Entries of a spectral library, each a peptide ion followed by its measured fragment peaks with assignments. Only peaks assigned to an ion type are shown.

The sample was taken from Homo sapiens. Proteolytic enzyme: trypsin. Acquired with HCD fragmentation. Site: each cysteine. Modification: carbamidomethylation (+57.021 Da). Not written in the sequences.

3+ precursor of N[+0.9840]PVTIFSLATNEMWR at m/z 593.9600
120.080|920 "immonium F"
158.092|64 "y1-NH3"
159.091|110 "immonium W"
169.133|93 "int PV-CO"
173.091|95 "int AT"
173.128|305 "int VT-CO"
175.118|617 "y1"
183.112|85 "int VT-H2O"
185.091|224 "a2"
185.128|112 "int LA"
187.143|378 "int TI-CO"
196.059|65 "b2-NH3"
197.128|183 "int PV"
201.122|318 "int VT"
213.086|244 "b2"
215.138|255 "int TI"
216.097|81 "int TN"
226.081|71 "int NE-H2O"
233.163|209 "int IF-CO"
244.090|73 "int NE"
261.157|100 "int IF"
280.165|315 "int PVT-H2O"
298.174|253 "int PVT"
312.154|197 "b3"
330.179|87 "int IFS-H2O"
344.169|179 "y2-NH3"
345.137|66 "int TNE"
348.188|75 "int IFS"
361.195|434 "y2"
395.190|385 "b4-H2O"
411.257|83 "int PVTI"
413.201|263 "b4"
445.203|111 "y7-H2O^2"
492.236|528 "y3"
508.276|462 "b5-H2O"
526.286|81 "b5"
558.326|67 "int PVTIF"
621.276|565 "y4"
718.295|193 "y5-NH3"
735.320|846 "y5"
742.377|391 "b7-H2O"
760.383|261 "b7"
819.338|275 "y6-NH3"
836.368|1000 "y6"
889.388|370 "y7-H2O"
907.411|696 "y7"
1089.509|207 "y9-H2O"
1236.575|98 "y10-H2O"
Reliability: very strong